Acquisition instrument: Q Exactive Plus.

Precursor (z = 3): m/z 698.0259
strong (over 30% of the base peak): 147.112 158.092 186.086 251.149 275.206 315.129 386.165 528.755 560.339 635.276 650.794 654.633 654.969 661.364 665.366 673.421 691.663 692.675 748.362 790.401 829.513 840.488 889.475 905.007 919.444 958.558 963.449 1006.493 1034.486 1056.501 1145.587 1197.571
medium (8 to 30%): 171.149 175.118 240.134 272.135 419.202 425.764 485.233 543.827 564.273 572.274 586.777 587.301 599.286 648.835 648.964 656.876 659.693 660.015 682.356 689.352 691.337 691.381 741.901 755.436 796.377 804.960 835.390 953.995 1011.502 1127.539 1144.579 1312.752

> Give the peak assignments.
147.112	y1 +K
275.206	y2 +K
560.339	y5 +GVE
673.421	y6 +L
829.513	y8 +GV
958.558	y9 +E
543.827	y10^2 +K
1312.752	y12 +PE
656.876	y12^2
889.475	y16^2
953.995	y17^2 +E
660.015	y18^3 +A
186.086	b2 +NA
315.129	b3 +E
386.165	b4 +A
485.233	b5 +V
691.381	y13-H3PO4^2
804.960	y15-H3PO4^2
840.488	y16-H3PO4^2
905.007	y17-H3PO4^2
158.092	a2
665.366	precursor-H3PO4^3

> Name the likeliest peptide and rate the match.
NAEAVKS(+79.97)PEKEGVLGVEKK
Assignment confidence: very high, 99%